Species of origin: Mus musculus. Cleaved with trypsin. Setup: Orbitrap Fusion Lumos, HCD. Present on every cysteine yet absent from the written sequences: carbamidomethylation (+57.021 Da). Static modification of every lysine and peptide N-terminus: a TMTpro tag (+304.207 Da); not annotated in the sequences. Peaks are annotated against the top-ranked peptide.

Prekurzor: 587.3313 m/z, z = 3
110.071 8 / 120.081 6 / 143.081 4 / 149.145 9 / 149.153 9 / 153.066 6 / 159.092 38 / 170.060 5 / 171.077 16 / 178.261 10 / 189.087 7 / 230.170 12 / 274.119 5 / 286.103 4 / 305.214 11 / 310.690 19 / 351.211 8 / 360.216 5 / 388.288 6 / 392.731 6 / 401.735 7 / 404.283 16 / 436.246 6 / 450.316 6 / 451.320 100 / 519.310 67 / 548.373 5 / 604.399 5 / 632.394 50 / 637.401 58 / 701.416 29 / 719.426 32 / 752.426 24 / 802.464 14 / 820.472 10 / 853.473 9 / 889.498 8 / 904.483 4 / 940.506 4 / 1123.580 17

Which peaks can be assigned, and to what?
451.320 y1, 637.401 y2, 752.426 y3, 853.473 y4, 940.506 y5, 404.283 b1, 519.310 b2, 632.394 b3, 719.426 b4, 820.472 b5, 1123.580 b8, 310.690 y2-NH3++, 701.416 b4-H2O, 802.464 b5-H2O, 889.498 b6-H2O, 604.399 a3, 171.077 internal ST-H2O, 189.087 internal ST, 159.092 imm. W, 305.214 intact tag

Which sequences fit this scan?
VDLSTSTDWK (confidence 99%)

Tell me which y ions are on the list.
y1, y2, y3, y4 and y5.

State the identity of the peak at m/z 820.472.
The peak at m/z 820.472 is b5: the first 5 residues (VDLST), charge 1+.

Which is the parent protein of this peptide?
ADP-ribose glycohydrolase MACROD1 (Macrod1, Q922B1), residues 85 to 94.